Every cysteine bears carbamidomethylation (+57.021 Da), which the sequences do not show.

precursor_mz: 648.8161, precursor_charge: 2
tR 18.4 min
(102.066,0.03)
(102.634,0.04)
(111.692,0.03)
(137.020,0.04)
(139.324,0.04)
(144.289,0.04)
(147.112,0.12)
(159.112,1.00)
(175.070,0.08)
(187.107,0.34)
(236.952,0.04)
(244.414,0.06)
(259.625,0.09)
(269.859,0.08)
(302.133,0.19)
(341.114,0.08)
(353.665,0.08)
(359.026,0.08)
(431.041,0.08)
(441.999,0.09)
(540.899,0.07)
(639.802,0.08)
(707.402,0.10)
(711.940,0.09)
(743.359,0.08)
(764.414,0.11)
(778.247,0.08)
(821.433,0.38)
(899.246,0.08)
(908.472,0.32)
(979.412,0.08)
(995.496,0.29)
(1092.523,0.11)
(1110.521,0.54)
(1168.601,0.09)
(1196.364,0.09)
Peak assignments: 147.112 -> y1 +K; 764.414 -> y8; 821.433 -> y9 +G; 908.472 -> y10 +S; 995.496 -> y11 +S; 1110.521 -> y12 +D; 187.107 -> b2 +SV; 302.133 -> b3 +D; 1092.523 -> y12-18; 159.112 -> a2; 175.070 -> internal SS
Match: SVDSSGGTTSSALK (almost certain, 99%)
Molecular formula: C51H89N15O24
Monoisotopic mass: 1295.6205 Da
Mass error: -2.2 ppm
Share of listed intensity explained: 67%
Precursor neutral mass: 1295.618 Da

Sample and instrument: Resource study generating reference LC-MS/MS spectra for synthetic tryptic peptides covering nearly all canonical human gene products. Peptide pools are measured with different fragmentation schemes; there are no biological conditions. Sample details: run type: standard. The fragmentation method was HCD. The sample consists of synthetic peptides.